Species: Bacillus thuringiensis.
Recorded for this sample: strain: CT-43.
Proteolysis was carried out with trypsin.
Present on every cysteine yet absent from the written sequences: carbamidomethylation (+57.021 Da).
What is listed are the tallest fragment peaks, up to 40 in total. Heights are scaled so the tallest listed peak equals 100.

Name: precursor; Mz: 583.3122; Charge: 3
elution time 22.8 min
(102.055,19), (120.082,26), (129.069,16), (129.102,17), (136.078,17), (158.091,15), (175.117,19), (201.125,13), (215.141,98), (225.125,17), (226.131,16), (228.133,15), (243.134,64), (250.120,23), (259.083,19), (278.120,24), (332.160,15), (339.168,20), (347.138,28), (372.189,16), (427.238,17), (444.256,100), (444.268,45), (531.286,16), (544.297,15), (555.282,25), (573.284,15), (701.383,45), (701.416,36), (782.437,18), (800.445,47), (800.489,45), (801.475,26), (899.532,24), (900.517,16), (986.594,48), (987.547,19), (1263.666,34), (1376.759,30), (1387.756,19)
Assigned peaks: y4 (444.256), a2 (215.141), b2 (243.134), y6 (701.383), y11 (1263.666), y12 (1376.759), y5-H2O (555.282), y8 (899.532), y1 (175.117), imm. E (102.055), y7-H2O (782.437), b2-H2O (225.125), imm. Y (136.078), y1-NH3 (158.091), IN internal (228.133)
Interpretation: LEEINYSVVKEPATR (0.99)
Modified residues: none | Formula: C77H126N20O26 | Precursor error: -0.3 ppm | Matched intensity: 48% | Backbone bonds with an ion: 7 of 14 | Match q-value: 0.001 | Measured neutral mass: 1746.915 Da | Order not fixed by the main ion series: L1-E2, N5-S7, K10-E11, P12-T14